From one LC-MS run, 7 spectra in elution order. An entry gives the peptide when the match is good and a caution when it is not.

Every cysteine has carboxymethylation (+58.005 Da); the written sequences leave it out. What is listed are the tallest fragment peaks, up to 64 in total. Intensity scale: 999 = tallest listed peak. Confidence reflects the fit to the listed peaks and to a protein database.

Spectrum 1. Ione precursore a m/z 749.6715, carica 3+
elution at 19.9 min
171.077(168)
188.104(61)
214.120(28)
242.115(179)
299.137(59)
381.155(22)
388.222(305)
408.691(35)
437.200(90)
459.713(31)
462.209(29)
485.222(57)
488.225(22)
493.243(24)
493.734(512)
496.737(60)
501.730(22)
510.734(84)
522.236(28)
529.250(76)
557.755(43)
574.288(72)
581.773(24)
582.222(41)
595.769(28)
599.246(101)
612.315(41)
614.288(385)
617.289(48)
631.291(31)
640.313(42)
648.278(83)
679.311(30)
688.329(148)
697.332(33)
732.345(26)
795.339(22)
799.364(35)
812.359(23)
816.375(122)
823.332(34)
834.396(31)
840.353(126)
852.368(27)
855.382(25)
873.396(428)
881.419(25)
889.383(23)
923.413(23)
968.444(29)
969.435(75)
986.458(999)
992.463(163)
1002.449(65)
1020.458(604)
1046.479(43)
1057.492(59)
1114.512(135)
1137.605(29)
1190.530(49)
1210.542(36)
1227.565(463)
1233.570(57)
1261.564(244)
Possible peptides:
1. LM[Oxidation]M[Oxidation]NVPGGGPAAVMMMGHSNGR | 0.55
2. something else | 0.45
Neutral mass: 2245.993 Da
Fragment annotation:
m/z 595.769: y11^2
m/z 631.291: y12^2
m/z 889.383: b9
m/z 968.444: b10-H2O
m/z 969.435: b10-NH3
m/z 986.458: b10
m/z 1057.492: b11
m/z 1190.530: y11
m/z 1210.542: b13-NH3
m/z 1227.565: b13
m/z 1261.564: y12

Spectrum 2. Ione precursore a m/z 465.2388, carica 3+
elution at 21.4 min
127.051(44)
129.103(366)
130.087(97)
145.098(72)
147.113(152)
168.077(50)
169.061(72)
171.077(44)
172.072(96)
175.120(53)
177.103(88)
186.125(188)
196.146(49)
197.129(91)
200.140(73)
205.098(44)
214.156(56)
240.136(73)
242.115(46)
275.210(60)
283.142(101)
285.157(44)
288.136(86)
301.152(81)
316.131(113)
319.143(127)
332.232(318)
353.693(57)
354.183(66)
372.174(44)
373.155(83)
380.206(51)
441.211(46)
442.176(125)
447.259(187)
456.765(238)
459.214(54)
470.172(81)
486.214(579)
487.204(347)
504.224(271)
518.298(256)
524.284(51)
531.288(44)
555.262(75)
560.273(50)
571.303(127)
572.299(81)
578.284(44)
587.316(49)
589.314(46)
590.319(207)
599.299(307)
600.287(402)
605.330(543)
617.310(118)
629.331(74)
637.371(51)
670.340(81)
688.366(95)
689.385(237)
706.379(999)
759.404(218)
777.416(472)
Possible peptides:
1. QGFGNIATSADGKK | 0.99
PTMs: none
Neutral mass: 1392.695 Da
Fragment annotation:
m/z 129.103: y1-H2O
m/z 130.087: y1-NH3
m/z 147.113: y1
m/z 168.077: b2-H2O
m/z 169.061: b2-NH3
m/z 172.072: internal GN
m/z 177.103: internal GF-CO
m/z 186.125: internal GK
m/z 205.098: internal GF
m/z 275.210: y2
m/z 285.157: internal GNI
m/z 301.152: internal DGK
m/z 316.131: b3-NH3
m/z 319.143: internal FGN
m/z 332.232: y3
m/z 353.693: y7^2
m/z 373.155: b4-NH3
m/z 380.206: y8-H2O^2
m/z 447.259: y4
m/z 486.214: b5-H2O
m/z 504.224: b5
m/z 518.298: y5
m/z 531.288: y11^2
m/z 587.316: y6-H2O
m/z 589.314: a6
m/z 599.299: b6-H2O
m/z 600.287: b6-NH3
m/z 605.330: y6
m/z 617.310: b6
m/z 670.340: b7-H2O
m/z 688.366: y7-H2O
m/z 706.379: y7
m/z 759.404: y8-H2O
m/z 777.416: y8

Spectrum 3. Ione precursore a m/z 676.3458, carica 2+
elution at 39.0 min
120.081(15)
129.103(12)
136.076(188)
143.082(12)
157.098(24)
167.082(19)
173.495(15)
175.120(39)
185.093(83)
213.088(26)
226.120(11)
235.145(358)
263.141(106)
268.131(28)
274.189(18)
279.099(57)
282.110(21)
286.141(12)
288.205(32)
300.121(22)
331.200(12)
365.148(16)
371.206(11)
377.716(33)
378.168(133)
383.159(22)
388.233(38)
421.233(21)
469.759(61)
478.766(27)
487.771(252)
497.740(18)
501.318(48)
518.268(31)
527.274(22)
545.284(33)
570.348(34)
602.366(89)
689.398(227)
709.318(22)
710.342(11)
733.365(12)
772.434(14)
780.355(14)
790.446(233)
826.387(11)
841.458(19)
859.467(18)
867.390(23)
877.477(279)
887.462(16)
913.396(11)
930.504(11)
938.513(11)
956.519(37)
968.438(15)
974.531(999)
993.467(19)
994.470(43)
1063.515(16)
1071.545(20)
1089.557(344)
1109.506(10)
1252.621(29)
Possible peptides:
1. VYDPSTSTLNVR | 0.99
PTMs: none
Neutral mass: 1350.677 Da
Fragment annotation:
m/z 136.076: imm(Y)
m/z 157.098: internal PS-CO
m/z 167.082: internal PS-H2O
m/z 175.120: y1
m/z 185.093: internal PS
m/z 213.088: internal DP
m/z 235.145: a2
m/z 263.141: b2
m/z 268.131: internal PST-H2O
m/z 274.189: y2
m/z 279.099: internal YD
m/z 282.110: internal DPS-H2O
m/z 286.141: internal PST
m/z 300.121: internal DPS
m/z 371.206: y3-NH3
m/z 378.168: b3
m/z 388.233: y3
m/z 478.766: y9-H2O^2
m/z 487.771: y9^2
m/z 501.318: y4
m/z 545.284: y10^2
m/z 602.366: y5
m/z 689.398: y6
m/z 772.434: y7-H2O
m/z 790.446: y7
m/z 859.467: y8-H2O
m/z 877.477: y8
m/z 956.519: y9-H2O
m/z 974.531: y9
m/z 1071.545: y10-H2O
m/z 1089.557: y10
m/z 1252.621: y11

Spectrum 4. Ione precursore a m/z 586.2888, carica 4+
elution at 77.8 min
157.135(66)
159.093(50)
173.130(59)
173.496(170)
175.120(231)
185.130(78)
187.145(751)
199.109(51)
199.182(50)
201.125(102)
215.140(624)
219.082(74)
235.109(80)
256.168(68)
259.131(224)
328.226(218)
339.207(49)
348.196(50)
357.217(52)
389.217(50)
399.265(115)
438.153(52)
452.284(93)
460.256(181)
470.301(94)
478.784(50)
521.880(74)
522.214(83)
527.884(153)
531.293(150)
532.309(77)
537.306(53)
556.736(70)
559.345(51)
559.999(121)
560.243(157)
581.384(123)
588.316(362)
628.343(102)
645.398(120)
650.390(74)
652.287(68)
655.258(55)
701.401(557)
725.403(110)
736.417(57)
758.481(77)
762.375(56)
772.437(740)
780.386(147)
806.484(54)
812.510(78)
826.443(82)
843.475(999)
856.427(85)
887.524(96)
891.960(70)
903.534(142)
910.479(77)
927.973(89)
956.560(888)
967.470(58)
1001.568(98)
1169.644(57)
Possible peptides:
1. IEDMAMMTHLHEPGVLYNLK | 0.90
PTMs: none
Neutral mass: 2341.126 Da
Fragment annotation:
m/z 215.140: a2
m/z 357.217: y3-NH3
m/z 537.306: y4
m/z 560.243: b5
m/z 650.390: y5
m/z 806.484: y7
m/z 826.443: y14^2
m/z 891.960: y15^2
m/z 903.534: y8
m/z 1169.644: y10
Probable co-eluting peptide: TLLAAIQAVDR [z=2] - y1 175.120, b3 328.226, y3 389.217, b4 399.265, y4 460.256, b5 470.301, y5 588.316, y6 701.401, y7 772.437, y8 843.475, y9 956.560

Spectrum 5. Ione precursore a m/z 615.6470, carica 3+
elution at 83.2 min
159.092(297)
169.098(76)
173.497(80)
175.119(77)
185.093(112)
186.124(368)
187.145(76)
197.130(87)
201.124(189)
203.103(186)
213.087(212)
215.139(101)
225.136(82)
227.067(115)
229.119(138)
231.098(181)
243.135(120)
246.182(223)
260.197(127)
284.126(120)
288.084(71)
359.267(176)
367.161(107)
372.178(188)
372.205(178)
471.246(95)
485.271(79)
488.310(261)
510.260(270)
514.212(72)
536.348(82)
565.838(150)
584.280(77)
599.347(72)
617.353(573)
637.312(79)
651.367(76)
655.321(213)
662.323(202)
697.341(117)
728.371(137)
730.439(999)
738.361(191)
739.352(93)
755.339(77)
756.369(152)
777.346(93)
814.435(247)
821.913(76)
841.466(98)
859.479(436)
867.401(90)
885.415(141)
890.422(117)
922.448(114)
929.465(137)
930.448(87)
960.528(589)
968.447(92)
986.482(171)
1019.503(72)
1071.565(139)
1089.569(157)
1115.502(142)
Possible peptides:
1. GKWPDATETELEELVK | 0.99
PTMs: none
Neutral mass: 1843.919 Da
Fragment annotation:
m/z 159.092: imm(W)
m/z 169.098: b2-NH3
m/z 185.093: internal PD-CO
m/z 186.124: b2
m/z 203.103: internal TE-CO
m/z 213.087: internal PD
m/z 215.139: internal EL-CO
m/z 231.098: internal TE
m/z 243.135: internal EL
m/z 246.182: y2
m/z 284.126: internal PDA
m/z 359.267: y3
m/z 372.178: internal ELE
m/z 372.205: b3
m/z 471.246: internal EELV
m/z 488.310: y4
m/z 514.212: internal PDATE
m/z 584.280: b5
m/z 599.347: y5-H2O
m/z 617.353: y5
m/z 637.312: b6-H2O
m/z 655.321: b6
m/z 728.371: y13-H2O^2
m/z 730.439: y6
m/z 738.361: b7-H2O
m/z 756.369: b7
m/z 841.466: y7-H2O
m/z 859.479: y7
m/z 867.401: b8-H2O
m/z 885.415: b8
m/z 960.528: y8
m/z 968.447: b9-H2O
m/z 1071.565: y9-H2O
m/z 1089.569: y9
m/z 1115.502: b10

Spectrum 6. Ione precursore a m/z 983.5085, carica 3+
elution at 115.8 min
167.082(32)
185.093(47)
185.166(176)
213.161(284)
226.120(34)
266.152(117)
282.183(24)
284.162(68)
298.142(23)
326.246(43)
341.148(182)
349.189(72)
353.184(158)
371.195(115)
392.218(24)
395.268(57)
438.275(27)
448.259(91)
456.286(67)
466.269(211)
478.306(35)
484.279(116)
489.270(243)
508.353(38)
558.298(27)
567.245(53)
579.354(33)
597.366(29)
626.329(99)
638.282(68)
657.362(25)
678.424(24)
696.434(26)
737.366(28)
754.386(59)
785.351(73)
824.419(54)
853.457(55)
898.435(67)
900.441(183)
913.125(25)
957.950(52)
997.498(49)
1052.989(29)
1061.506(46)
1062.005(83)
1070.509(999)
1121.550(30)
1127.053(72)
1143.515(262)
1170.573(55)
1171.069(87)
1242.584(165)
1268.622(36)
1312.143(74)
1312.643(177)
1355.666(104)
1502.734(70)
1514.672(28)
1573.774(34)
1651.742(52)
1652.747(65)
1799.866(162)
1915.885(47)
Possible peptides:
1. VLLPSVSIPQDPEAFLVCEVQHPSGTK | 0.98
PTMs: only the fixed ones
Neutral mass: 2947.504 Da
Fragment annotation:
m/z 167.082: internal PS-H2O
m/z 185.093: internal PS
m/z 185.166: a2
m/z 213.161: b2
m/z 226.120: internal PQ
m/z 266.152: internal PSV-H2O
m/z 284.162: internal PSV
m/z 298.142: internal PEA
m/z 326.246: b3
m/z 341.148: internal PQD
m/z 371.195: internal PSVS
m/z 392.218: y4
m/z 484.279: internal PSVSI
m/z 489.270: y5
m/z 558.298: internal PEAFL
m/z 567.245: internal PQDPE
m/z 626.329: y6
m/z 638.282: internal PQDPEA
m/z 657.362: internal PEAFLV
m/z 678.424: b7-H2O
m/z 696.434: b7
m/z 737.366: y7-NH3
m/z 754.386: y7
m/z 853.457: y8
m/z 900.441: y16^2
m/z 957.950: y17^2
m/z 1061.506: y19-H2O^2
m/z 1062.005: y19-NH3^2
m/z 1070.509: y19^2
m/z 1127.053: y20^2
m/z 1143.515: y10
m/z 1170.573: y21^2
m/z 1171.069: y21^2+i
m/z 1242.584: y11
m/z 1312.143: y24^2
m/z 1312.643: y24^2+i
m/z 1355.666: y12
m/z 1502.734: y13
m/z 1573.774: y14
m/z 1799.866: y16

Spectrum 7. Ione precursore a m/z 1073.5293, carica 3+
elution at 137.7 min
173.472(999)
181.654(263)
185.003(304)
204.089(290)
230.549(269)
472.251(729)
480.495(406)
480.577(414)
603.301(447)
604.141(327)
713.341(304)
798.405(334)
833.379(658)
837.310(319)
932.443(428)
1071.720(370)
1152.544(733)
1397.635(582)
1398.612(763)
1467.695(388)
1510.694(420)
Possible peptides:
1. LAASEAATAITHQAMQILGGMGYVTEMPAER | 0.90
PTMs: none
Neutral mass: 3217.566 Da
Fragment annotation:
m/z 472.251: y4
m/z 603.301: y5
m/z 798.405: b16^2
m/z 833.379: y7
m/z 932.443: y8
m/z 1152.544: y10
m/z 1397.635: y13
m/z 1510.694: y14

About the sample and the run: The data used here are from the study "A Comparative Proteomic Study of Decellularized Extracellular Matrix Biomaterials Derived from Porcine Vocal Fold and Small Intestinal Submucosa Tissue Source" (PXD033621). Organism(s): Sus scrofa. The sample: material: vocal fold; treatment: decellularized. Protein digestion was performed with trypsin. MS instrument: Orbitrap Fusion.